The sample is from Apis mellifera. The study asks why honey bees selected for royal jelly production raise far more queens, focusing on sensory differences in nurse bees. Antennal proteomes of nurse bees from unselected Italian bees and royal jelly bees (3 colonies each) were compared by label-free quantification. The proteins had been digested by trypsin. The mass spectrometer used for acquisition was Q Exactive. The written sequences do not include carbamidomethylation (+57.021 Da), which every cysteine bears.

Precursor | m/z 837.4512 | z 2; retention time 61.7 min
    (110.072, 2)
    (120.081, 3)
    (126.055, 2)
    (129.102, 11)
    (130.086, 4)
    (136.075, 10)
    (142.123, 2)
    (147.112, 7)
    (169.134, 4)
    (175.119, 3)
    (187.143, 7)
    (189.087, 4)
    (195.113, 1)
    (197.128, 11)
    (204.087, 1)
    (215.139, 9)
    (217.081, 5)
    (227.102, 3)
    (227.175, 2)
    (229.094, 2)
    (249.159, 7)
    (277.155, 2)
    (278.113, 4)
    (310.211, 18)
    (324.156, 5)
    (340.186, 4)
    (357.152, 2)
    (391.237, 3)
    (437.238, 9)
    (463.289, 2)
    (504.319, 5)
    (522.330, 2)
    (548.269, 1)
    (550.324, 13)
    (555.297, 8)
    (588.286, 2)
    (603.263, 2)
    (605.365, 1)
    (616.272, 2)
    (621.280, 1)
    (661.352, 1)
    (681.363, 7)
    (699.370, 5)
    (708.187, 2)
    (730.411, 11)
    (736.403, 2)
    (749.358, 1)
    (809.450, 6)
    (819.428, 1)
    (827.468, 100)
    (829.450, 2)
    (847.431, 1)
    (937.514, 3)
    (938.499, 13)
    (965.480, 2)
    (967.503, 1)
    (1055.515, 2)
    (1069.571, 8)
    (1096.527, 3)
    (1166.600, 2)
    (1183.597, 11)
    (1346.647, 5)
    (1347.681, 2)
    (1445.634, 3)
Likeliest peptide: LTLYNNQPPELLMK
Match probability: 99%
Mods: none | Molecular formula: C76H124N18O22S | Theoretical neutral mass: 1672.8858 Da | Explained intensity: 79% | Neutral mass: 1672.888 Da | Residues whose order the peaks leave open: L1-T2, L3-Y4, N6-Q7, P9-E10, L12-M13
Annotation:
mz,ion
147.112,y1
391.237,y3
504.319,y4
730.411,y6
827.468,y7
1069.571,y9
1183.597,y10
215.139,b2
847.431,b7
129.102,y1-H2O
130.086,y1-NH3
809.450,y7-H2O
937.514,y8-H2O
938.499,y8-NH3
1166.600,y10-NH3
197.128,b2-H2O
310.211,b3-H2O
187.143,a2
195.113,internal-PP
227.102,internal-PE
227.175,internal-LL
229.094,internal-NN
249.159,internal-LY-CO
277.155,internal-LY
278.113,internal-YN
324.156,internal-PPE
340.186,internal-PEL
357.152,internal-NNQ
437.238,internal-PPEL
550.324,internal-PPELL
681.363,internal-PPELLM
136.075,imm(Y)